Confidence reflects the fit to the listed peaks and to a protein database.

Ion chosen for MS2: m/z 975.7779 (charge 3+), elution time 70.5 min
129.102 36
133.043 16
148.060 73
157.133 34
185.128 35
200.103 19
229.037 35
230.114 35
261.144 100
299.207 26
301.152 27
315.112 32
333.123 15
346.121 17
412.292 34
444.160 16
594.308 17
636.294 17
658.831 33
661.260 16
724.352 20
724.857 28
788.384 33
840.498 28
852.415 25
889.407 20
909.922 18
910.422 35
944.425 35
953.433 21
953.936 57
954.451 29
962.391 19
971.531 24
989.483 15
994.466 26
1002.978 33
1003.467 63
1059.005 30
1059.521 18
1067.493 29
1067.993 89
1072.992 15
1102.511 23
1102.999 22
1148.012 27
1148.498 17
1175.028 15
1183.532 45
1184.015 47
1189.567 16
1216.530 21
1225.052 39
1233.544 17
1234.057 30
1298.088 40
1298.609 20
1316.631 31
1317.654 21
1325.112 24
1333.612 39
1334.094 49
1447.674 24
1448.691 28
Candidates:
1. KAVIKNADMSEEMQQDSVEC(+57.02)ATQALE | 0.99
PTMs: carbamidomethylation on C20 | Chemical formula: C118H197N33O47S3 | Theoretical neutral mass: 2924.3202 Da | Matched intensity: 45% | Backbone bonds with an ion: 16 of 25 | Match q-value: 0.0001 | From protein: Dynein light chain 1, cytoplasmic (DYNLL1, P63167) | Location: 5-30 | Taxon: Homo sapiens | Residues whose order the peaks leave open: K1-V3, K5-D8, S10-E11, C20-T22, Q23-A24
Assignments: C(cam) immonium 133.043, y1 148.060, y2 261.144, b3 299.207, int. ATQ 301.152, int. C(+57.02)AT-H2O 315.112, int. C(+57.02)AT 333.123, b4 412.292, b11²⁺ 594.308, b12²⁺ 658.831, b13²⁺ 724.352, b13²⁺ isotope 724.857, b14²⁺ 788.384, b8 840.498, b15²⁺ 852.415, b16²⁺ 909.922, b16²⁺ isotope 910.422, b17-H2O²⁺ 944.425, b17²⁺ 953.433, b9 971.531, b18-NH3²⁺ 994.466, b18²⁺ 1002.978, b19²⁺ 1067.493, b22-NH3²⁺ 1225.052, b22²⁺ 1233.544, b22²⁺ isotope 1234.057, b12 1316.631, b13 1447.674

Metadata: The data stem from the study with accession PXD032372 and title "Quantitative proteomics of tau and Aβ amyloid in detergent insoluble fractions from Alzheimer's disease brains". Origin (species): Homo sapiens. Sample conditions: material: frontal cortex; clinical group: Alzheimer's disease. Enzymatic digestion was performed using Lys-N. Tandem mass spectra were obtained on Orbitrap Eclipse by means of HCD fragmentation.